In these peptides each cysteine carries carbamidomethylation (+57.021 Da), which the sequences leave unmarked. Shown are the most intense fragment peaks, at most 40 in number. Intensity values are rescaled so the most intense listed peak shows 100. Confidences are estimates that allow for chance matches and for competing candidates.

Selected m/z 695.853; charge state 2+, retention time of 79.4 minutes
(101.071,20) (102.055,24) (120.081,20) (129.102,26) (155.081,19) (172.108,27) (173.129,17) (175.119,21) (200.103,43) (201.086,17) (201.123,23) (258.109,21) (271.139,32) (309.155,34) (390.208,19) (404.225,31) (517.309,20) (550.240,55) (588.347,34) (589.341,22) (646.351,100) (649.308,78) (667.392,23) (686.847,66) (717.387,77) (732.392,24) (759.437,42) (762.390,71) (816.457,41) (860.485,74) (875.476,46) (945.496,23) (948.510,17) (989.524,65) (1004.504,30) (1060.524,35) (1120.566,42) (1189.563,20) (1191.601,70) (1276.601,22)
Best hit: QAAMETIGAELTR
Confidence in the match: confident
Elemental formula: C57H99N17O21S
Calculated monoisotopic mass: 1389.6922 Da
Intensity explained: 43%
Backbone bonds with an ion: 7 of 12
Measured neutral mass: 1389.691 Da
Order taken from the database: Q1-A2, G8-T12
What each peak is: 101.071 [a1], 102.055 [imm. E], 172.108 [a2], 175.119 [y1], 200.103 [b2], 201.086 [internal-AE], 271.139 [b3], 646.351 [y6], 686.847 [parent-H2O++], 759.437 [y7], 860.485 [y8], 989.524 [y9], 1120.566 [y10], 1191.601 [y11]
Likely co-fragmented peptide: ADAEELLVCGTGR (2+), giving 258.109 [b3], 390.208 [y4], 550.240 [y5], 649.308 [y6], 762.390 [y7], 875.476 [y8]

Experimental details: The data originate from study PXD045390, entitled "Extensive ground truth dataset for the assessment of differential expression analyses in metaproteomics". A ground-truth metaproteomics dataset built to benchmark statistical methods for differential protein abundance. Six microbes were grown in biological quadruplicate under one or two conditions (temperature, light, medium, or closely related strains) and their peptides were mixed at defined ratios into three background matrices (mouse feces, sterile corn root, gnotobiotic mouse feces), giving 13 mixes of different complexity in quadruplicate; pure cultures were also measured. The proteins were cleaved with trypsin. Instrument used: Orbitrap Exploris 480. Fragmentation used: HCD.